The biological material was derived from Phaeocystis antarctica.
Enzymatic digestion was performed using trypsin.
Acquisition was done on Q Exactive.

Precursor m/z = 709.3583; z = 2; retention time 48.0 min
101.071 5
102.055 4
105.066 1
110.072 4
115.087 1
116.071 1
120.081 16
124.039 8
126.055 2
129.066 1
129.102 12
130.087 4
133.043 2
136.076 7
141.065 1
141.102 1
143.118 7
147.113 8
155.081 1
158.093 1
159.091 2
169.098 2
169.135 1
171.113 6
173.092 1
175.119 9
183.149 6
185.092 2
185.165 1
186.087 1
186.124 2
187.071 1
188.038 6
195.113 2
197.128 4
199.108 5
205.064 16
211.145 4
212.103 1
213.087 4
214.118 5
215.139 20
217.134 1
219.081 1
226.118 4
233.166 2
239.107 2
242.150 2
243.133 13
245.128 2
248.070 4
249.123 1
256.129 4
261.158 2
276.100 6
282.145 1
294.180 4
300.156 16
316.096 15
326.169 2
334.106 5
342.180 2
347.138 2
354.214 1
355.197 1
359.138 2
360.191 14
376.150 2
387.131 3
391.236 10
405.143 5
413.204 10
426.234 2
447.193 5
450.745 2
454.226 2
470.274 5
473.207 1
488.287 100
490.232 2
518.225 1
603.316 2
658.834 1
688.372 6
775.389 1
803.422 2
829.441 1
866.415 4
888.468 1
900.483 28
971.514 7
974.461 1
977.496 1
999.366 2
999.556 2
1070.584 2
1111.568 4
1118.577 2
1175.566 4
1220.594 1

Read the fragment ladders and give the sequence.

From precursor m/z 709.3583 and charge 2+, the neutral mass comes to 1416.702 Da.

y ladder, read from the C-terminal end, beginning with water plus a proton (19.018):
y1 147.113: +128.095 = K
y2 294.180: +147.067 = F
y3 391.236: +97.056 = P
y4 488.287: +97.051 = P
y5 603.316: +115.029 = D
y7 803.422: +200.106 = a gap (could be L/I + S, or T + V, in either order)
y8 900.483: +97.061 = P
y9 971.514: +71.031 = A
y11 1175.566: +204.052 = a gap (could be G + M(+15.99), in either order)
What remains between the final y ion and the whole peptide (MH+)? 242.14 = a gap (could be E + L/I, or K + N, in either order)

The b ladder begins at 1.007 (a proton) and is read from the N-terminus:
b2 243.133: +242.126 = a gap (could be E + L/I, or K + N, in either order)
b3 300.156: +57.023 = G
b4 447.193: +147.037 = M(+15.99)
b5 518.225: +71.032 = A

Combined: <242.126>GM(ox)AP<200.106>DPPFK. These steps give only the mass of each gap.

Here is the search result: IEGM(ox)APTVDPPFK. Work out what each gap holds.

242.126 Da is IE, whose residues add up to 242.127.
200.106 Da is TV, whose residues add up to 200.116.
Total: 1416.696 Da calculated, 1416.702 Da from the precursor.

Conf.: 0.99
Fragment assignments: 102.055 [immonium E]; 120.081 [immonium F]; 129.102 [y1-H2O]; 130.087 [y1-NH3]; 141.102 [int(AP-CO)]; 147.113 [y1]; 169.098 [int(AP)]; 171.113 [int(PT-CO)]; 185.092 [int(DP-CO)]; 187.071 [int(EG)]; 195.113 [int(PP)]; 199.108 [int(PT)]; 205.064 [int(GM(ox))]; 213.087 [int(DP)]; 215.139 [a2]; 217.134 [int(PF-CO)]; 219.081 [int(M(ox)A)]; 243.133 [b2]; 245.128 [int(PF)]; 276.100 [int(GM(ox)A)]; 282.145 [b3-H2O]; 294.180 [y2]; 300.156 [b3]; 316.096 [int(EGM(ox)-H2O)]; 334.106 [int(EGM(ox))]; 342.180 [int(PPF)]; 391.236 [y3]; 405.143 [int(EGM(ox)A)]; 413.204 [int(PTVD)]; 447.193 [b4]; 450.745 [y8²⁺]; 454.226 [b5-CH4SO]; 470.274 [y4-H2O]; 488.287 [y4]; 490.232 [a5]; 518.225 [b5]; 603.316 [y5]; 803.422 [y7]; 900.483 [y8]; 971.514 [y9]; 1118.577 [y10]; 1175.566 [y11]